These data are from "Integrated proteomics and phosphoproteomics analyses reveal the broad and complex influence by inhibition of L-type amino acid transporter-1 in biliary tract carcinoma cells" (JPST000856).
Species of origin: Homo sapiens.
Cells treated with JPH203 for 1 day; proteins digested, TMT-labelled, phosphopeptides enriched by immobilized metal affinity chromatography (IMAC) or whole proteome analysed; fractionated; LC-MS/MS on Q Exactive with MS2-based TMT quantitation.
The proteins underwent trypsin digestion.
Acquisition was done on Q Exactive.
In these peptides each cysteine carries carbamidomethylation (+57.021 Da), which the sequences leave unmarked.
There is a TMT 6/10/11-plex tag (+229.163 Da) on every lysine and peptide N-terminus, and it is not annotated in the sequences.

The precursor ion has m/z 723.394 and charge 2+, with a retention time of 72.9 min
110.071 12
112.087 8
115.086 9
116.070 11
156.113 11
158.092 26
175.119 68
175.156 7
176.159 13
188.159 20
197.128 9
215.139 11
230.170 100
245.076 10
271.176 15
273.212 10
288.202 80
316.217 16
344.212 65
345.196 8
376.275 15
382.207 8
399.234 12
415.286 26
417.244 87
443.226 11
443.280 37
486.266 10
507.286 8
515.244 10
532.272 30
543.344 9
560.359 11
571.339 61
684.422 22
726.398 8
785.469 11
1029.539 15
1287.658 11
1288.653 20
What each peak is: {"175.119": "y1 +R", "288.202": "y2 +I", "417.244": "y3 +E", "532.272": "y4 +N(deam)", "344.212": "b1 +N", "443.280": "b2 +V", "571.339": "b3 +Q", "684.422": "b4 +L", "785.469": "b5 +T", "1029.539": "b7 +EN(deam)", "158.092": "y1-NH3", "271.176": "y2-NH3", "399.234": "y3-H2O", "515.244": "y4-NH3", "316.217": "a1", "415.286": "a2", "543.344": "a3", "197.128": "int LT-H2O", "215.139": "int LT", "245.076": "int EN(deam)", "112.087": "imm(R-NH3)", "230.170": "intact tag"}
Potential peptides:
* NVQLTEN(deam)EIR: 99%
Mods: deamidation on N7; Elemental formula: C58[13C]4H105N16[15N]O22; Calculated monoisotopic mass: 1444.7725 Da; Share of listed intensity explained: 78%; Backbone bonds with an ion: 9 of 9; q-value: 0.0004; Observed mass: 1444.773 Da; Order not fixed by the main ion series: none